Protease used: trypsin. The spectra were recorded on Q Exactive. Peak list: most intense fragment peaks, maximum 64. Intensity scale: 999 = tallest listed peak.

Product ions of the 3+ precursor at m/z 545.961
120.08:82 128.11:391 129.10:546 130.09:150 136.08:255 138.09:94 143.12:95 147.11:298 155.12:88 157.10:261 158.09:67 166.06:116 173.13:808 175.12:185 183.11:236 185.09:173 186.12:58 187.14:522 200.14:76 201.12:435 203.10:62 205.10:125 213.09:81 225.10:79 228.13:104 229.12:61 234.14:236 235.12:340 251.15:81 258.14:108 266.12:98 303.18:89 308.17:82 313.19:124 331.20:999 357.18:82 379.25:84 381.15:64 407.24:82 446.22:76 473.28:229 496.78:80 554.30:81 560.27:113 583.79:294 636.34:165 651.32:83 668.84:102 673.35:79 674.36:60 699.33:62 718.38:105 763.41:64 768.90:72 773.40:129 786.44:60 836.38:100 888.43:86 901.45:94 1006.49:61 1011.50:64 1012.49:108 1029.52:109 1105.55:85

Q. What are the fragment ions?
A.
- y3+, 331.20
- a2+, 173.13
- y1-H2O+, 129.10
- b2+, 201.12
- y1+, 147.11
- y10++, 583.79
- y3-H2O++, 157.10
- y2+, 234.14
- b2-H2O+, 183.11
- int PS, 185.09
- y1-NH3+, 130.09
- y3-H2O+, 313.19
- y5+, 560.27
- y9+, 1029.52
- int TVG, 258.14
- y9-NH3+, 1012.49
- y13++, 718.38
- int LN, 228.13
- y12++, 668.84
- int HQ, 266.12
- y8+, 901.45
- int GLH, 308.17
- int VGLH, 407.24
- int QDL, 357.18
- int DP, 213.09
- int LH, 251.15
- y6+, 673.35
- int LN-CO, 200.14
- y4+, 446.22
- y14++, 768.90
- int HQD, 381.15
- y9-H2O+, 1011.50
- int DL, 229.12
- y7+, 786.44

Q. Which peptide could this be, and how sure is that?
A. VTVGLHQDLLNDPSK (confidence 99%)
Likely interfering peptide: TIPHSGKPDELIDHYGIGAR (4+, m/z 544.78): y1+ 175.12, y3+ 303.18, y5+ 473.28, y6+ 636.34, y7+ 773.40, y8+ 888.43